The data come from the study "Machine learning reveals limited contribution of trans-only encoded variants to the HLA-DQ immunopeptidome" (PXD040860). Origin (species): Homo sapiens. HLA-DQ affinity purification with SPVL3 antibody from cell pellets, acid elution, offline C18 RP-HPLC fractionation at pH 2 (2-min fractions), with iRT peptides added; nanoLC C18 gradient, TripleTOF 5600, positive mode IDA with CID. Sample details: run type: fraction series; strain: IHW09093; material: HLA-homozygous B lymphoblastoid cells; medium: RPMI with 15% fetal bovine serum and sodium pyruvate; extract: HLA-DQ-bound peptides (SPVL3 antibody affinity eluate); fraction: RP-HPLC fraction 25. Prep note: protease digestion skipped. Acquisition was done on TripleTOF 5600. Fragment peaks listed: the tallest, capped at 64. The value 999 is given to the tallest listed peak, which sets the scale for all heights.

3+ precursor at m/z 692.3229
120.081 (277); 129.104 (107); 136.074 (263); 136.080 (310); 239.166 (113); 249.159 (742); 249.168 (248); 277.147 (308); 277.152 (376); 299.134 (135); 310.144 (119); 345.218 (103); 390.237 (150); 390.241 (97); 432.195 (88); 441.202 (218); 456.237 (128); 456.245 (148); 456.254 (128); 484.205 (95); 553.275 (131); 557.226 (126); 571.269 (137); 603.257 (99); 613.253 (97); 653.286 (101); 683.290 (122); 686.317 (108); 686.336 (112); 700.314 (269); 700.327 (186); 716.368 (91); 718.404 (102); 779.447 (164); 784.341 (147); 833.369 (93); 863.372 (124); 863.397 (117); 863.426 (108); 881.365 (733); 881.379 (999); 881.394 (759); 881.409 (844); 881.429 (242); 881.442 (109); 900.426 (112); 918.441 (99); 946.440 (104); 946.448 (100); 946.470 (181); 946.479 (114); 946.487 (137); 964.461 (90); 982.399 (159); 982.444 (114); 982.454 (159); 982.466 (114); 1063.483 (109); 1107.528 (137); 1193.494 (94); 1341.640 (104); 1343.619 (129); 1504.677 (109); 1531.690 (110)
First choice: YLLYYTEFTPTEKDEY
Certainty: very strong
Calculated monoisotopic mass: 2073.9459 Da | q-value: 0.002 | Protein: Beta-2-microglobulin (B2M, P61769) | Location: 83-98 | Protein's organism: Homo sapiens | Precursor neutral mass: 2073.947 Da | Order not fixed by the main ion series: Y1-L2, T6-E7, E12-Y16
Annotated peaks:
| m/z | ion |
|---|---|
| 683.290 | y5+ |
| 784.341 | y6+ |
| 881.394 | y7+ |
| 441.202 | y7++ |
| 982.444 | y8+ |
| 277.152 | b2+ |
| 390.237 | b3+ |
| 716.368 | b5+ |
| 946.448 | b7+ |
| 863.372 | y7-H2O+ |
| 432.195 | y7-H2O++ |
| 1504.677 | y12-H2O+ |
| 249.159 | a2+ |
| 686.317 | p-H2O+++ |
| 390.241 | LLY internal |
| 456.245 | PTEK internal |
| 557.226 | YYTE internal |
| 700.314 | PTEKDE internal |
| 120.081 | immonium F |
| 136.074 | immonium Y |